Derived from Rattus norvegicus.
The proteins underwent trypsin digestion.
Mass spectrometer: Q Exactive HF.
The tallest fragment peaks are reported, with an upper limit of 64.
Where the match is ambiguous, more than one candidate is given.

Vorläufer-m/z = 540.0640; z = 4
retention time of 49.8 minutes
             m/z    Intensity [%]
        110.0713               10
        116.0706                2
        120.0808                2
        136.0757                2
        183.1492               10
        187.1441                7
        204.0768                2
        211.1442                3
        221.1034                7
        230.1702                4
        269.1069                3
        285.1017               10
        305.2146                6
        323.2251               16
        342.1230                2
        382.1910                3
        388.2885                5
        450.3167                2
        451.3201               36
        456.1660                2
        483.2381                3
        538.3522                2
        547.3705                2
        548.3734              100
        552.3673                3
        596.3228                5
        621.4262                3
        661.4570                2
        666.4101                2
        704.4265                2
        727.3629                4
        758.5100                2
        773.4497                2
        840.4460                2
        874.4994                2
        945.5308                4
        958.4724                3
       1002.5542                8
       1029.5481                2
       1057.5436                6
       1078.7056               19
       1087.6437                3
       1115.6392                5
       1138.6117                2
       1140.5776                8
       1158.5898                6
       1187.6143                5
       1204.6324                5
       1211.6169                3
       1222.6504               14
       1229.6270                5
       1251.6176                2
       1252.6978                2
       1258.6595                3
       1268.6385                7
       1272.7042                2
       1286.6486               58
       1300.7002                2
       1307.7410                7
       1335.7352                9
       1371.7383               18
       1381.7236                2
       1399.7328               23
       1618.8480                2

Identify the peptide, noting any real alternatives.
[+304.2071]-M[+15.9949]HGGGPTVTAGLPLPK[+304.2071] [98%]

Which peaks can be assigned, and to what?
548.3734,y2+
1286.6486,b11+
451.3201,y1+
1399.7328,b12+
1371.7383,a12+
1222.6504,b11-CH4SO+
183.1492,int LP-CO
110.0713,imm(H)
1335.7352,b12-CH4SO+
1140.5776,b9-H2O+
1268.6385,b11-H2O+
1158.5898,b9+
1057.5436,b8+
305.2146,tag ion
1229.6270,b10+
1211.6169,b10-H2O+
211.1442,int LP
958.4724,b7+
1258.6595,a11+
758.5100,y4+
661.4570,y3+
1381.7236,b12-H2O+
1029.5481,a8+

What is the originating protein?
C-1-tetrahydrofolate synthase, cytoplasmic (Mthfd1, P27653), residues 706 to 721.

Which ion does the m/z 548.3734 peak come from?
Assignment for m/z 548.3734: y2+, i.e. the last 2 residues (PK), charge 1+.

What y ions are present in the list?
y1, y2, y3 and y4.

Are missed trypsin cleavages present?
There are none.